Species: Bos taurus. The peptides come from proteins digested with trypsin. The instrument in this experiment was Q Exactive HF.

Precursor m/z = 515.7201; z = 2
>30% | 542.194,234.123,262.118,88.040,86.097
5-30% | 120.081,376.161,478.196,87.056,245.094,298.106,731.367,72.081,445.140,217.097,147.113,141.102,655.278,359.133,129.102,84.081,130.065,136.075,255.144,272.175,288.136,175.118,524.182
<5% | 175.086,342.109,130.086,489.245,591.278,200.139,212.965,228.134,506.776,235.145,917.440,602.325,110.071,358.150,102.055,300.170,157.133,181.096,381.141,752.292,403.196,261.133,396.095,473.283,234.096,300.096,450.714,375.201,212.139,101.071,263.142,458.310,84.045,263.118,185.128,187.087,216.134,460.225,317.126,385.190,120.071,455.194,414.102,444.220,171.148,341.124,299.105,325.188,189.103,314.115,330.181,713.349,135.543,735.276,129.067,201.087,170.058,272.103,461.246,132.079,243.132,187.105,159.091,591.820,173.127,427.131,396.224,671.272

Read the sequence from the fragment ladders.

Precursor (2+) at m/z 515.7201: neutral mass 1029.426 Da.

The y series is read from the C-terminus and starts from water plus a proton (19.018):
y1 147.113: +128.095 = K
y2 298.106: +150.993 = C(+47.98)
y3 445.140: +147.034 = M(+15.99)
y4 542.194: +97.054 = P
y5 655.278: +113.084 = L/I
From the last y ion to the intact peptide (MH+): 375.15 = an unread stretch

b ladder from the N-terminus, baseline proton = 1.007:
b2 262.118: +261.111 = a gap, perhaps F + N
b3 376.161: +114.043 = N
b4 489.245: +113.084 = L/I

Together the steps give [gap 261.111]NLPM[Oxidation]C[Trioxidation]K, with each open stretch written as its mass. L is written for L/I.

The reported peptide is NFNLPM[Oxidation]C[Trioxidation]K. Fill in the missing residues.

- NF: calculated 261.111, observed 261.111
Calculated mass 1029.426 Da; observed 1029.426 Da.

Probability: 90%
Interpreted peaks:
m/z 542.194: y4
m/z 234.123: a2
m/z 262.118: b2
m/z 86.097: imm(L/I)
m/z 120.081: imm(F)
m/z 376.161: b3
m/z 478.196: y4-CH4SO
m/z 87.056: a1
m/z 245.094: b2-NH3
m/z 298.106: y2
m/z 445.140: y3
m/z 147.113: y1
m/z 655.278: y5
m/z 359.133: b3-NH3
m/z 129.102: y1-H2O
m/z 84.081: imm(K-NH3)
m/z 524.182: y4-H2O
m/z 130.086: y1-NH3
m/z 489.245: b4
m/z 591.278: y5-CH4SO
m/z 200.139: NL-CO internal
m/z 228.134: NL internal
m/z 358.150: b3-H2O
m/z 381.141: y3-CH4SO
m/z 752.292: y6-NH3
m/z 375.201: FNL internal
m/z 325.188: NLP internal
m/z 461.246: a4
m/z 427.131: y3-H2O